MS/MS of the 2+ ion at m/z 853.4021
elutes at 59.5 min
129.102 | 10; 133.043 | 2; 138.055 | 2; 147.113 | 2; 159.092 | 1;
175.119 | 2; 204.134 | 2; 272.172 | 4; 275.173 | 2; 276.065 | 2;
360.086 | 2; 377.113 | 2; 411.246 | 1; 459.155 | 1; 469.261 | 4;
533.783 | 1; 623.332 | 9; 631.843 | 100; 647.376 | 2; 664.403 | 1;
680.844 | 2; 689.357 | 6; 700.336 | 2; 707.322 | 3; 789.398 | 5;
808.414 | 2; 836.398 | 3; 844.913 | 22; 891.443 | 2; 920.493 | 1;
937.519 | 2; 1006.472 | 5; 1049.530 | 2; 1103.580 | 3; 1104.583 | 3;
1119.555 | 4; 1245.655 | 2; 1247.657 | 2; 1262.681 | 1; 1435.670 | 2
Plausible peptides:
* C[Pyro-carbamidomethyl]SEVKIDAITTDDAGK (tentative, 40%)
* another sequence or form (tentative, 60%)
Fragment matches: 147.11 y1 | 204.13 y2 | 275.17 y3 | 707.32 y7 | 891.44 y9 | 1006.47 y10 | 1119.56 y11 | 1247.66 y12 | 360.09 b3 | 459.16 b4 | 700.34 b6 | 129.10 y1-H2O

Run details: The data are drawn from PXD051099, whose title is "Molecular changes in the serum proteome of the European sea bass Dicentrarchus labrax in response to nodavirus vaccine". The sample is from Dicentrarchus labrax. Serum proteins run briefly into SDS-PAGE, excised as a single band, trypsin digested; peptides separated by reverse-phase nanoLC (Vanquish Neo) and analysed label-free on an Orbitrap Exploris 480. Sample conditions: material: blood serum. For digestion, trypsin was used. The measurements were made on Orbitrap Exploris 480.